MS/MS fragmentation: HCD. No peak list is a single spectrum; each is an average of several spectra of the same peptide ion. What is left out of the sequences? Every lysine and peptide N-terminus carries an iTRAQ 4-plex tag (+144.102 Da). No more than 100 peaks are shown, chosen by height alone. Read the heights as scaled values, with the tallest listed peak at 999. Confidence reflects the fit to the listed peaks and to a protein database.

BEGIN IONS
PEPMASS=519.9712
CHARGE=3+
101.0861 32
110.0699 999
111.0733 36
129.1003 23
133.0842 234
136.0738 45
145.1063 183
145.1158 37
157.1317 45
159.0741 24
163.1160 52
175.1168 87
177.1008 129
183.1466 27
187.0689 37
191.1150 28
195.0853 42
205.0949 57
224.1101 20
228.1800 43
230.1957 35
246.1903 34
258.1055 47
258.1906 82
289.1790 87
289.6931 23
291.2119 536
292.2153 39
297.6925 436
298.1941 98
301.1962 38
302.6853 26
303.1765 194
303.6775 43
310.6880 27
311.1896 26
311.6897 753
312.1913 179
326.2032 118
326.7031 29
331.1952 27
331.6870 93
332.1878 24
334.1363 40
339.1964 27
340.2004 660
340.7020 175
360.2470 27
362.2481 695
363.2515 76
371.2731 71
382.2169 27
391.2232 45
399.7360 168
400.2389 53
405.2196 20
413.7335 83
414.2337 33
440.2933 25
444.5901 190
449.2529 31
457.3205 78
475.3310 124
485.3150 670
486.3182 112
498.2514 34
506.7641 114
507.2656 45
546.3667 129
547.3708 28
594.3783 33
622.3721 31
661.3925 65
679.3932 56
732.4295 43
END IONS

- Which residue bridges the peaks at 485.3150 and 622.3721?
  Delta = 137.0571; match: histidine (H) (residue mass 137.0589).

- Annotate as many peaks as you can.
  Imm-H = 110.07, b4++ = 311.69, y2 = 362.25, b3 = 485.32, b5++ = 340.20, y1 = 291.21, b4-NH3++ = 303.18, cleaved tag = 145.11, b4++ isotope = 312.19, b5++ isotope = 340.70, int GF-CO = 177.10, y4 = 546.37, y3 = 475.33, b8++ = 506.76, b3 isotope = 486.32, b5-NH3++ = 331.69, b6++ = 413.73, b1 = 258.19, a3 = 457.32, y2 isotope = 363.25, b2 = 371.27, y5 = 661.39, int GF = 205.09, b5 = 679.39, int ADA = 258.11, b8++ isotope = 507.27, b4-NH3++ isotope = 303.68, y6 = 732.43, int HG = 195.09, int FAD = 334.14, y1 isotope = 292.22, int AD = 187.07, Imm-H isotope = 111.07, a1 = 230.20, b8-NH3++ = 498.25, a4 = 594.38, b6++ isotope = 414.23, b7++ = 449.25, b4 = 622.37, y4 isotope = 547.37, b4-H2O++ = 302.69, int AD-CO = 159.07, b5-NH3++ isotope = 332.19, b6-NH3++ = 405.22

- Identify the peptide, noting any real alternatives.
  #1 LLNHGFADAIAK | 0.99

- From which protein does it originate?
  Triose phosphate/phosphate translocator TPT, chloroplastic (TPT, Q9ZSR7), residues 305 to 316.